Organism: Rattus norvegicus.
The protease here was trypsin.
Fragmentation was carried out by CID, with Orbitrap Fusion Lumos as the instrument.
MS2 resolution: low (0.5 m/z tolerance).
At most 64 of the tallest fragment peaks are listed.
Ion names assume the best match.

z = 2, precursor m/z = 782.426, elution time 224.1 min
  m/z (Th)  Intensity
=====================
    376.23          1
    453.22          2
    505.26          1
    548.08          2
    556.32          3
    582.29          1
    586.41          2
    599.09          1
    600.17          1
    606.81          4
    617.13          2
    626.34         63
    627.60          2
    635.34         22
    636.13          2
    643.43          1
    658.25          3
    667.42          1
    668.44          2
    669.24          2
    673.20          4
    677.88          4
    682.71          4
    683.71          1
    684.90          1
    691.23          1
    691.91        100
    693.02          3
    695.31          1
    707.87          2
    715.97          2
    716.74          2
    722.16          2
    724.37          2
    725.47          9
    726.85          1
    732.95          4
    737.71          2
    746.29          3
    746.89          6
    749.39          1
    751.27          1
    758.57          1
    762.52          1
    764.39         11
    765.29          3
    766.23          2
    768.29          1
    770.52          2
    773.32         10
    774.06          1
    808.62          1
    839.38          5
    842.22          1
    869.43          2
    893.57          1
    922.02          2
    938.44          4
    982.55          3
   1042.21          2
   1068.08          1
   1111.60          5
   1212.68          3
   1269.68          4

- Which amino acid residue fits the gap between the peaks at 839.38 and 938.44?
  The residue mass of valine (V) is 99.07, which matches the gap of 99.06.

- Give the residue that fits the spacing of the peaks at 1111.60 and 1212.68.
  The step is 101.08; threonine (T) has residue mass 101.05 and matches it.

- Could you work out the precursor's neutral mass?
  The calculation (m/z − 1.00728) × 2 returns 1562.837 Da.

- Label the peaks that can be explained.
  y8 (839.38); y9 +V (938.44); b4 (626.34); b5 +V (725.47); b7 +GS (869.43); b8 +L (982.55); b9 +E (1111.60); b10 +T (1212.68); b11 +G (1269.68); b6-H2O or y7-H2O (764.39); precursor-H2O++ (773.32)

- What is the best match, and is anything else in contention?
  [TMT6plex]-ADPIVGSLETGIY - confident

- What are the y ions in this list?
  y8 and y9.

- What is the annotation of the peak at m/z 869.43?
  It is b7 at m/z 869.43: the first 7 residues (ADPIVGS), charge 1+.